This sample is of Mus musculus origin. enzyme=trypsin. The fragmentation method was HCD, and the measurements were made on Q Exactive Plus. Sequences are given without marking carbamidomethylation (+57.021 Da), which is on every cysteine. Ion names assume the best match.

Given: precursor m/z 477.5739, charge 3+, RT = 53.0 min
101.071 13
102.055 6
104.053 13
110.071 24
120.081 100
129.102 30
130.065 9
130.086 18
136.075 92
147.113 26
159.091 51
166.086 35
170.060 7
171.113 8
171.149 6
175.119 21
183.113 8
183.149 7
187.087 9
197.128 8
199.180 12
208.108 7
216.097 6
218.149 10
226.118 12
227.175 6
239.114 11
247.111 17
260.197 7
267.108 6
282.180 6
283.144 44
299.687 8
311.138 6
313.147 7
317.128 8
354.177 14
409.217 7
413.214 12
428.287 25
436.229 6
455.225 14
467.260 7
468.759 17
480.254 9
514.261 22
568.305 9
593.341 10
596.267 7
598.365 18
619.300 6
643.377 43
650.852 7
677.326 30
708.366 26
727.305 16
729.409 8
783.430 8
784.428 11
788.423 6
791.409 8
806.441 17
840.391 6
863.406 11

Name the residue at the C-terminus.
The residue is lysine (K).

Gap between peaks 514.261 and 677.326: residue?
For a gap of 163.065, the match is tyrosine (Y), with residue mass 163.063.

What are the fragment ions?
imm Q 101.071, imm E 102.055, imm H 110.071, y1-18 129.102, y1-17 130.086, imm Y 136.075, y1 147.113, imm W 159.091, a2 171.113, int(PQQ) 354.177, y3 413.214, b4 455.225, int(PQQL) 467.260, y4 514.261, b5 568.305, y5 677.326, y6 863.406

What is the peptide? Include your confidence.
TPQQLWYTHEK
Match probability: 0.99